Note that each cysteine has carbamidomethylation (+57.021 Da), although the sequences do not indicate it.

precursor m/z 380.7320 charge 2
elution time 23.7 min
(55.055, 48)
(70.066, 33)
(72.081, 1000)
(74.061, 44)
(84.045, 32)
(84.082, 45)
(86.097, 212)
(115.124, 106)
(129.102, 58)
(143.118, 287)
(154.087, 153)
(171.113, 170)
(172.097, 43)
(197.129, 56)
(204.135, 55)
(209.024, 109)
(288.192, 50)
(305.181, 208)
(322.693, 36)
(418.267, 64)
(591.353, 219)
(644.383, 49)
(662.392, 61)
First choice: VATAITGK
Estimated confidence: confident, 98%
Chemical formula: C33H61N9O11
Calculated mass: 759.4491 Da
Mass error: +0.5 ppm
Explained intensity: 68%
Source protein: Alpha-ketoglutarate decarboxylase (kgd, A0A9R0P5B5)
Location: 849-856
Species: Amycolatopsis mediterranei
Observed mass: 759.449 Da
Stretches of unproven order: V1-A2, T3-A4, G7-K8
Fragment ions:
m/z 204.135: y2 +GK
m/z 305.181: y3 +T
m/z 418.267: y4 +I
m/z 171.113: b2 +VA
m/z 129.102: y1-H2O
m/z 143.118: a2
m/z 72.081: imm. V
m/z 74.061: imm. T
m/z 84.082: imm. K-NH3
m/z 86.097: imm. L/I

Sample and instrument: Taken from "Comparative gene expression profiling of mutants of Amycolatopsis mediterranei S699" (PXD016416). Organism of origin: Amycolatopsis mediterranei S699. Conditions of this sample: material: cells. Digested with trypsin. Instrument = Q Exactive.